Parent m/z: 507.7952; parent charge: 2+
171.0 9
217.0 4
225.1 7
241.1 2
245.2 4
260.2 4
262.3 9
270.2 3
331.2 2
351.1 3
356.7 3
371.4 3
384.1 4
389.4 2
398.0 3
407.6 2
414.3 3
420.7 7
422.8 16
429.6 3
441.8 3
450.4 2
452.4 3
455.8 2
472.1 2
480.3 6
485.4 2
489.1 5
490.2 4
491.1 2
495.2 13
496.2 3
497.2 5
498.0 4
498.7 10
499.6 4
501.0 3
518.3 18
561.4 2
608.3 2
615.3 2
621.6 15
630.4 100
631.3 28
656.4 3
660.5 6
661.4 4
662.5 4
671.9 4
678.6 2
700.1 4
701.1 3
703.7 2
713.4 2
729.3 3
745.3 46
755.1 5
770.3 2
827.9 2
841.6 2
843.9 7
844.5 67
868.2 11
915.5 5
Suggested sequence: VAVNIEEIK
Reliability: 99%
Formula: C45H79N11O15 | Calculated monoisotopic mass: 1013.5757 Da | Mass error: +0.1 ppm | Bond coverage: 7 of 8 | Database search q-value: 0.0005 | Protein match: Small ribosomal subunit protein uS3 (rpsC, A0A136WCR6) | Neutral mass: 1013.576 Da | Residues the ladder does not order: none
Peak annotations:
b2 171.0
y2 260.2
b3 270.2
b4 384.1
y7^2+ 422.8
b5-NH3 480.3
b5 497.2
p-H2O^2+ 498.7
y4 518.3
b6-H2O 608.3
y6 745.3
y7 844.5
b8 868.2
y8 915.5

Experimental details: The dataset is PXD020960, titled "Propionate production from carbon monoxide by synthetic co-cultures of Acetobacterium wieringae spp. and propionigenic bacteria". Species listed for the study: Acetobacterium wieringae and Anaerotignum neopropionicum DSM 3847. The sample: strain: Acetobacterium wieringae strain JM + Anaerotignum neopropionicum DSM 3847; material: cell pellet; treatment: carbon monoxide with 20 mM acetate; medium: basal medium with 1 mM formate, 0.1 g/L yeast extract, 20 mM acetate, CO/N2/CO2 (50:30:20) headspace; time: day 15; extract: SDS lysate, in-gel trypsin digest; fraction: gel slice 3. The proteins had been digested by trypsin. Fragmentation by CID; spectra measured on LTQ Orbitrap. Low-resolution MS/MS; allow 0.5 m/z on fragment masses.